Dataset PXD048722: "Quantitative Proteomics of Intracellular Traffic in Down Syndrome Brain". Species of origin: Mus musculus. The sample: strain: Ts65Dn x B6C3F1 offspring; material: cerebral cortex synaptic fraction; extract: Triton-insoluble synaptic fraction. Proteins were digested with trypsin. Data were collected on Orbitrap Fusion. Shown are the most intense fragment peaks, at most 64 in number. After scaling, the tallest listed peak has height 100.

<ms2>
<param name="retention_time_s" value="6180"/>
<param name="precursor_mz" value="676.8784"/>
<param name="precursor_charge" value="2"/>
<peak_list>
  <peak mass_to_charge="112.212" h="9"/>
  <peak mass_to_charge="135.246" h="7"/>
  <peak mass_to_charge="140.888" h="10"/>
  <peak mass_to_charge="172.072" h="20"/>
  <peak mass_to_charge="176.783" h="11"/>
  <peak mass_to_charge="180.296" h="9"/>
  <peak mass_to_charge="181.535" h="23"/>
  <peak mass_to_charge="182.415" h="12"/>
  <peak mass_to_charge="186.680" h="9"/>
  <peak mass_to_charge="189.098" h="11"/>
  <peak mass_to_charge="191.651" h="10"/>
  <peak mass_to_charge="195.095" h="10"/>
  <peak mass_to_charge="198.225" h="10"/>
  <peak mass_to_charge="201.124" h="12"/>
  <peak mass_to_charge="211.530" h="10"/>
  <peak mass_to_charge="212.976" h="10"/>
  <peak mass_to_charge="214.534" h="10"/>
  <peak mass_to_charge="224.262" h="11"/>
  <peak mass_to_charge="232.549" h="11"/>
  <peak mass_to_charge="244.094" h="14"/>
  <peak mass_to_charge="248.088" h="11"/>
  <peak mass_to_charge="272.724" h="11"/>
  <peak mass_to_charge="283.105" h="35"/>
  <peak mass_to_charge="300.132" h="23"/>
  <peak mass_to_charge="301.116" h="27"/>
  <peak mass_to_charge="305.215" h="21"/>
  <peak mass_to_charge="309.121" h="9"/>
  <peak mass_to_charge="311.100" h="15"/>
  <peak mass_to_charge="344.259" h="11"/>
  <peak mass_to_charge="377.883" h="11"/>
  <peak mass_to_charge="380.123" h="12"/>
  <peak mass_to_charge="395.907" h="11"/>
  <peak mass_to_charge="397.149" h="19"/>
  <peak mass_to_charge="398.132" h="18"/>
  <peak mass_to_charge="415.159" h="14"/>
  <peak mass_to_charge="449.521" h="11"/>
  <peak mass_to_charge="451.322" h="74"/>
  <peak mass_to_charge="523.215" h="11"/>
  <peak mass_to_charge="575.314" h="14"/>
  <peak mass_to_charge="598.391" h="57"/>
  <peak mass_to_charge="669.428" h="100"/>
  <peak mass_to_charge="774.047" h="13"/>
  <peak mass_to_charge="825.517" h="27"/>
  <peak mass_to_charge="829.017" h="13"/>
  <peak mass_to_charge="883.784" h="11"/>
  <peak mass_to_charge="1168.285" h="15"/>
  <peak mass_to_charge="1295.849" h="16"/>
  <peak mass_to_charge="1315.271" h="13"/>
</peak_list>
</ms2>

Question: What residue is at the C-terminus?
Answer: That is lysine (K).

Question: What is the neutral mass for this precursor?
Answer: In daltons, 1351.742, from (m/z − 1.00728) × 2.

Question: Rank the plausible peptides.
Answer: NGQDLGVAFK(+304.21)
Est. probability: 99%
Other contenders: none

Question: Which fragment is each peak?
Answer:
mz,ion
669.428,y3
451.322,y1
598.391,y2
283.105,b3-17
301.116,int GQD
825.517,y5
300.132,b3
305.215,tag ion
172.072,b2
397.149,b4-18
398.132,b4-17
244.094,int QD
415.159,b4